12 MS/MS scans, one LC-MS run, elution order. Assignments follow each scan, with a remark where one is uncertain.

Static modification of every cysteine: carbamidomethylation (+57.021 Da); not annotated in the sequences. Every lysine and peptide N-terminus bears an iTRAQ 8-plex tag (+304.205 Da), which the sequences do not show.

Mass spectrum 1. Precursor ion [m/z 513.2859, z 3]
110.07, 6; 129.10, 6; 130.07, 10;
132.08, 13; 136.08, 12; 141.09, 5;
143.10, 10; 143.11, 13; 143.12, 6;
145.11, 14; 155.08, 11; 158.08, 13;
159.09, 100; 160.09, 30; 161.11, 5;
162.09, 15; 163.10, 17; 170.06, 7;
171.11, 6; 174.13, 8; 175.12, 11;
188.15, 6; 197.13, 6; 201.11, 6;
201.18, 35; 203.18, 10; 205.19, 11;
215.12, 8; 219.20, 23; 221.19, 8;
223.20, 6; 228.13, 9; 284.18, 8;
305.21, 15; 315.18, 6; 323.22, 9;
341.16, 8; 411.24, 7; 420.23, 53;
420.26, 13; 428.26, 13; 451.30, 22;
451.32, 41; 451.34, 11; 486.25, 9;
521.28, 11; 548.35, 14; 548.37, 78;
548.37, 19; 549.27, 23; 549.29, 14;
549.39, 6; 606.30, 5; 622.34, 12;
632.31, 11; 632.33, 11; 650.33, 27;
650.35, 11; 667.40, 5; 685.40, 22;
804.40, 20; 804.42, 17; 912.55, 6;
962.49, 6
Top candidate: DETPGWPK - 80%
Fragment annotation: 159.09 = imm(W), 548.37 = y2, 420.23 = b1, 451.32 = y1, 650.33 = b3, 804.40 = b5, 305.21 = intact tag, 549.29 = b2, 622.34 = a3, 632.31 = b3-H2O, 521.28 = a2

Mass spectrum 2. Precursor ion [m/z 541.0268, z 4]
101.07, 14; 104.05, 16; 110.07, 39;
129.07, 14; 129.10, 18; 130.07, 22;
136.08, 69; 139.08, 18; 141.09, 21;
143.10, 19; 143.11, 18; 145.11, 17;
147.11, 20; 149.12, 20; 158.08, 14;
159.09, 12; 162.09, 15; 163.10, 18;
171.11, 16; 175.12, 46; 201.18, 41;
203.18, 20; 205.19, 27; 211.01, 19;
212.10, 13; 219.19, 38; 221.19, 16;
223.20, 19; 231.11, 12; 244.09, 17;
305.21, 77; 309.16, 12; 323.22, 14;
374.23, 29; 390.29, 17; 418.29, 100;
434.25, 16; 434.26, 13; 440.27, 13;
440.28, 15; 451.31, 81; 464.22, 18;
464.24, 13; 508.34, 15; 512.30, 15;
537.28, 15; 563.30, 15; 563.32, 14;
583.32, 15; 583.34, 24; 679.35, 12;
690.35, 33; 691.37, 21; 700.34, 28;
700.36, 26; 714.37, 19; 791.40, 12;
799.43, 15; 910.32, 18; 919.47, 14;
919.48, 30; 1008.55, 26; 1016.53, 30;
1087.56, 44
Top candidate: RDDVEPAPWTSEGIER - 60%
Fragment annotation: 175.12 = y1, 1087.56 = b7, 690.35 = y6, 1016.53 = b6, 919.48 = b5, 691.37 = b3, 159.09 = imm(W), 791.40 = y7

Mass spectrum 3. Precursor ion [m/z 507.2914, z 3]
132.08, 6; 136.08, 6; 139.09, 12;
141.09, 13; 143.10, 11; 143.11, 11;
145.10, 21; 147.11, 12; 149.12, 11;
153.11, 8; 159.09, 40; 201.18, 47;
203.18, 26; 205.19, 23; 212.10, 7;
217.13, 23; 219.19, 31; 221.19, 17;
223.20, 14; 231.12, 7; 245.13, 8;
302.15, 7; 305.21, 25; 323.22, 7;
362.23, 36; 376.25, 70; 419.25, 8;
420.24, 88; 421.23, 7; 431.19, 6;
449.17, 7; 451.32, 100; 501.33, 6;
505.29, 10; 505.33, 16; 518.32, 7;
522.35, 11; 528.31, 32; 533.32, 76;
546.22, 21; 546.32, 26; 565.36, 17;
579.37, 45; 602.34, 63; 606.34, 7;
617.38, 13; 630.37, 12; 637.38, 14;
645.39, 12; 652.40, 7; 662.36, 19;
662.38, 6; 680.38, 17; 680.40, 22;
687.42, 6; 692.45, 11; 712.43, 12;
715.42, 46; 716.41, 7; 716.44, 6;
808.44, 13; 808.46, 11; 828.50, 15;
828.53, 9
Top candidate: DLFQFNK - 85%
Fragment annotation: 451.32 = y1, 420.24 = b1, 533.32 = b2, 305.21 = intact tag, 680.40 = b3, 565.36 = y2, 505.33 = a2, 712.43 = y3, 808.46 = b4, 652.40 = a3, 662.38 = b3-H2O

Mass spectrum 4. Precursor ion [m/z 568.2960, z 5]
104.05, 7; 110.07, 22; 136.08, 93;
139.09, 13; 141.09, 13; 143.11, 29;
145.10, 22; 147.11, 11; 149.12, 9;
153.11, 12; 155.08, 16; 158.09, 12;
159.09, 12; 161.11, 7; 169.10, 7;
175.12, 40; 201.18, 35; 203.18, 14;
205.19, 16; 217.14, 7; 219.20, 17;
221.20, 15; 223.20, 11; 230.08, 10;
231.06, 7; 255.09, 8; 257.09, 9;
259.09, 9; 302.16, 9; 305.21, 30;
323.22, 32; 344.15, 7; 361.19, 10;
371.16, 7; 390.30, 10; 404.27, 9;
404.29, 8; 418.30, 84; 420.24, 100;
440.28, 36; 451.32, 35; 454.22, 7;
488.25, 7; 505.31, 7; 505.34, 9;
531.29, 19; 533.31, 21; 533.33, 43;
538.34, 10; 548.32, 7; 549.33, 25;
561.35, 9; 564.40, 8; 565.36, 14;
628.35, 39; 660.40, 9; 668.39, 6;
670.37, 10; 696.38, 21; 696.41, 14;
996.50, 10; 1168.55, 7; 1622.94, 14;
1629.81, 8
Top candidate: no reliable match

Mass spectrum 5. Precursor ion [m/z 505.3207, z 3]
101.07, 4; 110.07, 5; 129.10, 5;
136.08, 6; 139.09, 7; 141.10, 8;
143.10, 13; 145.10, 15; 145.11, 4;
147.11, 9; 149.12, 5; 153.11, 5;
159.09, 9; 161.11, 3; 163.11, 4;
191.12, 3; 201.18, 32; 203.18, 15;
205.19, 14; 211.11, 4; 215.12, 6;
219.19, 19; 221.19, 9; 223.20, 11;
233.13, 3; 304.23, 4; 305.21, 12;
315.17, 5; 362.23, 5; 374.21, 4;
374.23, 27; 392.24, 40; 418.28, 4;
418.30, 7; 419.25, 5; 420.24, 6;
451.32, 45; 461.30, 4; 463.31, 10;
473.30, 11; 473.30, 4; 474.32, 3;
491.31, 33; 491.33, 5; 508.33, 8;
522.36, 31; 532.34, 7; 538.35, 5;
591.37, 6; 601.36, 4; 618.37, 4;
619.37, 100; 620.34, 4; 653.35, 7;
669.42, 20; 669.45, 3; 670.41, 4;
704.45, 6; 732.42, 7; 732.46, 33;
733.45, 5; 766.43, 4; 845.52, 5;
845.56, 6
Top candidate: SVQLLFAK - 95%
Fragment annotation: 619.37 = b3, 451.32 = y1, 392.24 = b1, 732.46 = b4, 491.31 = b2, 522.36 = y2, 669.42 = y3, 305.21 = intact tag, 463.31 = a2, 591.37 = a3, 101.07 = imm(Q), 473.30 = b2-H2O, 601.36 = b3-H2O

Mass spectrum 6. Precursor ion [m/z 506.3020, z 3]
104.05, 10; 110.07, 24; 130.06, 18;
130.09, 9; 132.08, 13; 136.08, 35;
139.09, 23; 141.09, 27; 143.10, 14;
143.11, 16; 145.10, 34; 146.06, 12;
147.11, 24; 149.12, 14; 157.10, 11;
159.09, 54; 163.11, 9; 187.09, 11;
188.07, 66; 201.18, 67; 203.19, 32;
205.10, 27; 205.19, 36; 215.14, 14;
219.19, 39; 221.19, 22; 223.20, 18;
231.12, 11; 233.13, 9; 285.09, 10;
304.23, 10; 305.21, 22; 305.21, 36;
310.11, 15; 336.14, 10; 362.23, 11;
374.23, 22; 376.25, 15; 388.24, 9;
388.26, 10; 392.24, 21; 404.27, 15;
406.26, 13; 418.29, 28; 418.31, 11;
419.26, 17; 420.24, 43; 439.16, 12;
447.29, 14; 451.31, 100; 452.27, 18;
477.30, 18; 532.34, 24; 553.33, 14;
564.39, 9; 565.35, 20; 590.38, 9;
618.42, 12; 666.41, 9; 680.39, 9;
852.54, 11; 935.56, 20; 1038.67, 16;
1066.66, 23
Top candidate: LFLDCLK - 65%
Fragment annotation: 451.31 = y1, 420.24 = y4^2, 418.29 = b1, 305.21 = intact tag, 565.35 = b2, 564.39 = y2

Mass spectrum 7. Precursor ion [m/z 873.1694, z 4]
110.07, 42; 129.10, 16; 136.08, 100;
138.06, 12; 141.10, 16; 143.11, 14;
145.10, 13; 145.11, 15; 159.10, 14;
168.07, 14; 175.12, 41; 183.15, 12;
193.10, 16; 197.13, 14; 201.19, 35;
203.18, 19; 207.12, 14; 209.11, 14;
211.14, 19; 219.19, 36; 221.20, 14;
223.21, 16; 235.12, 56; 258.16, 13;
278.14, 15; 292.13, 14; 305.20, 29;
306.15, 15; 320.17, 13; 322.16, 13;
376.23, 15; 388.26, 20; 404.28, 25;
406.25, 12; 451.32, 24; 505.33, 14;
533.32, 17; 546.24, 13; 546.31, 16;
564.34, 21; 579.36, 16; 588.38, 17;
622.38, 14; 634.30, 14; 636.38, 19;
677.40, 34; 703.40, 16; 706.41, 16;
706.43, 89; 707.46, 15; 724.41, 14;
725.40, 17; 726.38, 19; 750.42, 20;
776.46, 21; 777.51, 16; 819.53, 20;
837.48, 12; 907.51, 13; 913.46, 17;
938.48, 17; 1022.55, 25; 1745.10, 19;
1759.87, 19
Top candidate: VTMNYCSGSCGTFALYSAEAQALDHK - 90%
Fragment annotation: 136.08 = imm(Y), 110.07 = imm(H), 404.28 = b1, 451.32 = y1, 750.42 = b4, 636.38 = b3, 913.46 = b5, 588.38 = y2, 703.40 = y3, 505.33 = b2

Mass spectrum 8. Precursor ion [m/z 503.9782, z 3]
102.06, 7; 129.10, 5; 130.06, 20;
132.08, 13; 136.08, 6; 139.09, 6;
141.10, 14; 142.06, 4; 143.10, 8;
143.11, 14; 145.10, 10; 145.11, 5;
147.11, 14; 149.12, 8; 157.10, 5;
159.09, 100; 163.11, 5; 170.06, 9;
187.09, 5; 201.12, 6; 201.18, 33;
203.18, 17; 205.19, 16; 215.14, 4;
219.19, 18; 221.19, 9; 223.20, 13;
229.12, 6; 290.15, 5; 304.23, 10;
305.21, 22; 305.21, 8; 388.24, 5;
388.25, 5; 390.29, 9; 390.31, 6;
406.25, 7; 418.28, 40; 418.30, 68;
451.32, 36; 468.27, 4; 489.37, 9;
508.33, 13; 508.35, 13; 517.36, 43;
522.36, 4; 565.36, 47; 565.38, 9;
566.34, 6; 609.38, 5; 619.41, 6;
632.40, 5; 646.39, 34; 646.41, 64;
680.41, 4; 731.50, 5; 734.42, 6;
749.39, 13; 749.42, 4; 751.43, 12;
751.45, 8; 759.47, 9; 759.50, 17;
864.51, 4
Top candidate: LVELWGGK - 95%
Fragment annotation: 159.09 = imm(W), 418.30 = b1, 646.41 = b3, 565.36 = y3, 517.36 = b2, 451.32 = y1, 759.50 = b4, 508.35 = y2, 489.37 = a2, 751.45 = y4, 102.06 = imm(E), 734.42 = y4-NH3, 201.12 = int. VE-CO, 229.12 = int. VE, 731.50 = a4, 864.51 = y5

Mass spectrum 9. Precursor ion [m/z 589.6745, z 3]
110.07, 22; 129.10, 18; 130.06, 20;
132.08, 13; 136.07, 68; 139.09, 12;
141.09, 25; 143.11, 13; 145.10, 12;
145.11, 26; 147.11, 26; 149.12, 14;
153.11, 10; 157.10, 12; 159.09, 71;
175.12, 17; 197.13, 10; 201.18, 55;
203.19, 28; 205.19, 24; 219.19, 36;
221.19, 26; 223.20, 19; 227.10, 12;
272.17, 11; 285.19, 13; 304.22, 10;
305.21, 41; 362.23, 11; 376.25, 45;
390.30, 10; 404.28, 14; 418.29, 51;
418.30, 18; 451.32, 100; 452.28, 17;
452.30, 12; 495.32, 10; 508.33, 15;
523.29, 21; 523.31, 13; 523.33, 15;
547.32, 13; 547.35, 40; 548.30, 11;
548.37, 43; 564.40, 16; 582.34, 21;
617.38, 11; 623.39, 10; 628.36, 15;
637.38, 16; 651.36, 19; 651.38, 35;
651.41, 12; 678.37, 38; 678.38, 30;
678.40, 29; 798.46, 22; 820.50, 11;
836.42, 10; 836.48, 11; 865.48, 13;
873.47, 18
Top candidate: LEMWLQNPK - 55%
Fragment annotation: 451.32 = y1, 159.09 = imm(W), 548.37 = y2, 547.35 = b2, 678.38 = b3, 418.30 = b1, 452.28 = y5^2, 390.30 = a1

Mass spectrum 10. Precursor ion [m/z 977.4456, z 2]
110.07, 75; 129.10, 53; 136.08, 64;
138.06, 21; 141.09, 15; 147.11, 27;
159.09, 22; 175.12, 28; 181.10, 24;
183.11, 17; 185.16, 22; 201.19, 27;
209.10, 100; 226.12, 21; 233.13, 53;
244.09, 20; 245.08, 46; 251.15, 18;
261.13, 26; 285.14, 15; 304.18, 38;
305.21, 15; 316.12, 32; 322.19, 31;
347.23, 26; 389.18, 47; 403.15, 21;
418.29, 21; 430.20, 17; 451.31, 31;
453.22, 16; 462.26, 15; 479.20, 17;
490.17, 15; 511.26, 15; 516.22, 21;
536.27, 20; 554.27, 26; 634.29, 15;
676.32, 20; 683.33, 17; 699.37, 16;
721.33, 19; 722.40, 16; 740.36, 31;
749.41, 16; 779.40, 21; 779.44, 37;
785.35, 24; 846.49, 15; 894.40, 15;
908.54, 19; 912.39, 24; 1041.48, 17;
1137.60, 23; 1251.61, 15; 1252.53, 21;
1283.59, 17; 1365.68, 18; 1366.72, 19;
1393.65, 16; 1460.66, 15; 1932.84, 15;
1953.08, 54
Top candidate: not identified

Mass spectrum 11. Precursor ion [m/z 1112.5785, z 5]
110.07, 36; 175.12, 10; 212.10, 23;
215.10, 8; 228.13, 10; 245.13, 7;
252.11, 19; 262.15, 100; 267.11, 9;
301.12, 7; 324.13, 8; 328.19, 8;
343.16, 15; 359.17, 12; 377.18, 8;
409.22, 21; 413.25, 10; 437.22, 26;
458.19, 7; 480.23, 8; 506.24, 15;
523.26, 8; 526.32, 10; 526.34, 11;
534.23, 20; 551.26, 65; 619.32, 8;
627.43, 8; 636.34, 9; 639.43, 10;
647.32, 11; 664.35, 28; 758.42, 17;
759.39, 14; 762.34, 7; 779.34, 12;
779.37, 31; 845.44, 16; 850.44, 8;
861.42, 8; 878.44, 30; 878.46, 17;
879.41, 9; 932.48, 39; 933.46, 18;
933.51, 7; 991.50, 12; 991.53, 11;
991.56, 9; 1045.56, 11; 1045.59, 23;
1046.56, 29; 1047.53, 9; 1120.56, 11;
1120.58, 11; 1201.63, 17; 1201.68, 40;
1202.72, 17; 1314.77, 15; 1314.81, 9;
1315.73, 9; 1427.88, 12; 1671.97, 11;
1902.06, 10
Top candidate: no reliable match

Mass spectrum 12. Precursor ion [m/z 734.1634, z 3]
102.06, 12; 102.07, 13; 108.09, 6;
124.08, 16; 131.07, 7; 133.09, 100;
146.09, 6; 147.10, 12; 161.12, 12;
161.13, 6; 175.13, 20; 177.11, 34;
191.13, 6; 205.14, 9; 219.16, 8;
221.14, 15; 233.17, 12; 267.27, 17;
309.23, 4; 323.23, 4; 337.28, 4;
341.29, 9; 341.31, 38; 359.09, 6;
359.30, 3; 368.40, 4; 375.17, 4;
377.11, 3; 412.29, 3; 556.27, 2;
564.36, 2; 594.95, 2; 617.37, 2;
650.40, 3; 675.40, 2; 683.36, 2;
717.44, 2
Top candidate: unknown

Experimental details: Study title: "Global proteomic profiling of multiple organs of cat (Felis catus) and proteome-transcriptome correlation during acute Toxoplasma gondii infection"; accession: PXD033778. The sample was taken from Felis catus. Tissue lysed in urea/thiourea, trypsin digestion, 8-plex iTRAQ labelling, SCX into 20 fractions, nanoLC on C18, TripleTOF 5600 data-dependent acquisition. Experimental condition: time: 7 days post-infection. Digestion of the proteins employed trypsin. The instrument in this experiment was TripleTOF 5600.